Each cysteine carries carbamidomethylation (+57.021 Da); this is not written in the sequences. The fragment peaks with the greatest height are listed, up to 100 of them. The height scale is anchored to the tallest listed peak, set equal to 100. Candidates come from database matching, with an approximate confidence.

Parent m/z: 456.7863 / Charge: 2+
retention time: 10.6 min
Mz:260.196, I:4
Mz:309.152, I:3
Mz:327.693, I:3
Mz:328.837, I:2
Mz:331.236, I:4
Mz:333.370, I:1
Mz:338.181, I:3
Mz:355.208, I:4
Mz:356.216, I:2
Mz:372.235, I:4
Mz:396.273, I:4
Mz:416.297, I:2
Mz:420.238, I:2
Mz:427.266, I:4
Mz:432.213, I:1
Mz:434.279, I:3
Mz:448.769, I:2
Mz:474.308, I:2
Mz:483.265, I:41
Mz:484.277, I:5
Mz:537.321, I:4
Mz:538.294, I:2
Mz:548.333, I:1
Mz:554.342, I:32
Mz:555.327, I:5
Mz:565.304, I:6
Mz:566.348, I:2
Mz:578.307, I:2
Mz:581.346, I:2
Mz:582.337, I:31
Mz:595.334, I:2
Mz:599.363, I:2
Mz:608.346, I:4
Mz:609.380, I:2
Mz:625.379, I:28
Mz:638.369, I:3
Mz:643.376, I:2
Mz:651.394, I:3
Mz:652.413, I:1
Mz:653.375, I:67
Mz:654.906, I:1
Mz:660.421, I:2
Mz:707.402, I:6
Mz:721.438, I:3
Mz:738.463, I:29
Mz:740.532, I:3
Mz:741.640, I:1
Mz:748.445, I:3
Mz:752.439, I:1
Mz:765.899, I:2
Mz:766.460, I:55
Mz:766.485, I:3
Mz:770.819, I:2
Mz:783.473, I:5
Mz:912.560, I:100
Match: RPTQVALK, favoured; RPTQVAIK, outside chance
Mass alone cannot separate the I and L versions.
Peak labels under the best match: y2 at 260.20 | y3 at 331.24 | b3-NH3 at 338.18 | b3 at 355.21 | b4 at 483.27 | a5 at 554.34 | b5-NH3 at 565.30 | b5 at 582.34 | a6 at 625.38 | b6 at 653.38 | y7-H2O at 738.46 | b7-H2O at 748.45 | b7 at 766.46 | prec at 912.56

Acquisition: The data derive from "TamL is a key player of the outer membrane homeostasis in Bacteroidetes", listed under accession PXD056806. Biological source: Flavobacterium johnsoniae. Conditions of this sample: medium: CYE medium. For digestion, trypsin was used. What were the spectra measured on? timsTOF Pro.